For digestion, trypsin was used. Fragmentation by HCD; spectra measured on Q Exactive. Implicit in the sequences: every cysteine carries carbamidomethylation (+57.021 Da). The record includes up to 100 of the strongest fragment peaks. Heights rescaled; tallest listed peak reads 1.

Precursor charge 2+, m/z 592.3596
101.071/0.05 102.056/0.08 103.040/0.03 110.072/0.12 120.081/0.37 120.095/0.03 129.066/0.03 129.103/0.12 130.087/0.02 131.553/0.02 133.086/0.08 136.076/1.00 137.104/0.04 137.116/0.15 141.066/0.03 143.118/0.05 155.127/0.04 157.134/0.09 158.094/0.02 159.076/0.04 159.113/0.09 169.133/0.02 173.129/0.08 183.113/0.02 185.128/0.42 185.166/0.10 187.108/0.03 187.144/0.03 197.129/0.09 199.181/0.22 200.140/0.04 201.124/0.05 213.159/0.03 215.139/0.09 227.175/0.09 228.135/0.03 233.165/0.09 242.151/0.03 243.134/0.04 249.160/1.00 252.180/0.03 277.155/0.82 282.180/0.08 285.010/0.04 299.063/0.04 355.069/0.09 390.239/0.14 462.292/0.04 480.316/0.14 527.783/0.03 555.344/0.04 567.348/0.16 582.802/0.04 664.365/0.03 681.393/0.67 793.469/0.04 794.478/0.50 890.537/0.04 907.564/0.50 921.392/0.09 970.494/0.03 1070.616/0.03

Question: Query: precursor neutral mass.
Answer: First m/z − 1.00728, then × 2: 1182.705 Da.

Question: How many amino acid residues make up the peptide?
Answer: Residues: 10.

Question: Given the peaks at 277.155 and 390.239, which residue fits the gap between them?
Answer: Taking the difference yields 113.084, in agreement with leucine or isoleucine (L/I), residue mass 113.084.

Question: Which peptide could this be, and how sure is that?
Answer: LYLINSPVVR(+10.01)
Match confidence: 0.99

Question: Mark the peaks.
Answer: 185.128 = y1, 480.316 = y4, 567.348 = y5, 681.393 = y6, 794.478 = y7, 907.564 = y8, 1070.616 = y9, 277.155 = b2, 390.239 = b3, 664.365 = y6-NH3, 890.537 = y8-NH3, 249.160 = a2, 169.133 = int(PV-CO), 197.129 = int(PV), 199.181 = int(LI-CO), 200.140 = int(IN-CO), 227.175 = int(LI), 228.135 = int(IN), 136.076 = imm(Y)

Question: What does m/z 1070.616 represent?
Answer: The m/z 1070.616 peak is y9, meaning the last 9 residues (YLINSPVVR), charge 1+.